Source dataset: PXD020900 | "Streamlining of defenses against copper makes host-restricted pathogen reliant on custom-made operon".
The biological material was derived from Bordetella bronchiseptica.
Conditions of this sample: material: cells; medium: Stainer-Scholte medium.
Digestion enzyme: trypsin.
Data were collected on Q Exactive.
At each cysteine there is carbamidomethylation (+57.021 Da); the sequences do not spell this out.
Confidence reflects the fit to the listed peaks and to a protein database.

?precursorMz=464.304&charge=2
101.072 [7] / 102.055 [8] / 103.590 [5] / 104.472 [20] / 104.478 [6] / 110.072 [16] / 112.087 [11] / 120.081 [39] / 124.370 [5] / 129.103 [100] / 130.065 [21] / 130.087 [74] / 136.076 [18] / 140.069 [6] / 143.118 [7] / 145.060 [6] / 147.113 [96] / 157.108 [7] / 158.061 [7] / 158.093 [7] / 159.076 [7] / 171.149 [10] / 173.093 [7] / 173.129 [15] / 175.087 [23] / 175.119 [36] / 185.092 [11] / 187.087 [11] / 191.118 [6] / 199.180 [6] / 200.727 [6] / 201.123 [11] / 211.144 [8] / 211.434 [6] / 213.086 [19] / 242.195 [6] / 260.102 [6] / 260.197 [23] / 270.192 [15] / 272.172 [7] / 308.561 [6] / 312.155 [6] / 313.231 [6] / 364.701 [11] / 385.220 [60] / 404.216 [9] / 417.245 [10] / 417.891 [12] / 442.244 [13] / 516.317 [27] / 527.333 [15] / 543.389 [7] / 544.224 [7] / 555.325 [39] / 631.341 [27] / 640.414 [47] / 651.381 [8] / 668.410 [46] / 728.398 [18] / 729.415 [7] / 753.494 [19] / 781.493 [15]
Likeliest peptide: RLN(deam)GLLLK - almost certain
PTMs: deamidation on N3
Molecular formula: C42H78N12O11
Share of listed intensity explained: 53%
Bonds covered: 6 of 7
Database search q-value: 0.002
Species: Bordetella bronchiseptica
Precursor neutral mass: 926.593 Da
Fragment annotation: 112.087 is immonium R-17; 129.103 is y1-18; 130.087 is y1-17; 147.113 is y1; 242.195 is a2; 260.197 is y2; 270.192 is b2; 385.220 is b3; 442.244 is b4; 527.333 is a5; 543.389 is y5; 555.325 is b5; 640.414 is a6; 651.381 is b6-17; 668.410 is b6; 753.494 is a7; 781.493 is b7